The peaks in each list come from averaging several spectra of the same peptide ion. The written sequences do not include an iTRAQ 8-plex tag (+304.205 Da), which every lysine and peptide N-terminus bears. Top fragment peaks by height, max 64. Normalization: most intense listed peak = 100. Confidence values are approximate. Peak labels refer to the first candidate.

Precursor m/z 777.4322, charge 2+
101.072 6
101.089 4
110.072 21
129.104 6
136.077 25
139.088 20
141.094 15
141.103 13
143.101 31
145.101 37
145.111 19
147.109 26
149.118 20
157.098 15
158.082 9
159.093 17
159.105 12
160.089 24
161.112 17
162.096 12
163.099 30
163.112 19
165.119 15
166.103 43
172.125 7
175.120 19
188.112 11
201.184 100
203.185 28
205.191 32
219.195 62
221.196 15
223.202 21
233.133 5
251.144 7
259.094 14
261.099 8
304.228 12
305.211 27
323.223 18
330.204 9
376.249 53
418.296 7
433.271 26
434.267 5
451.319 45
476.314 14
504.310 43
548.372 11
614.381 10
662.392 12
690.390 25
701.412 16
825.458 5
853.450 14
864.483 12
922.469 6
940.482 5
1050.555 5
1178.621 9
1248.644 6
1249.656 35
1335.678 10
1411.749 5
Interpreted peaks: 451.319 y1, 614.381 y2, 701.412 y3, 864.483 y4, 1050.555 y5, 1178.621 y7, 376.249 b1, 433.271 b2, 504.310 b3, 690.390 b4, 853.450 b5, 940.482 b6, 922.469 b6-H2O, 476.314 a3, 662.392 a4, 825.458 a5, 136.077 imm(Y), 159.093 imm(W), 305.211 tag ion, 434.267 b2 isotope
Interpretation: AGAWYSYK - 0.99
Chemical formula: C60[13C]14H108N16[15N]2O18
Monoisotopic mass: 1552.8499 Da
Explained intensity: 30%
Protein match: Protein RecA (recA, P0A7G6)
Location: 288-295

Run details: Organism(s): Escherichia coli. The fragments were produced by HCD.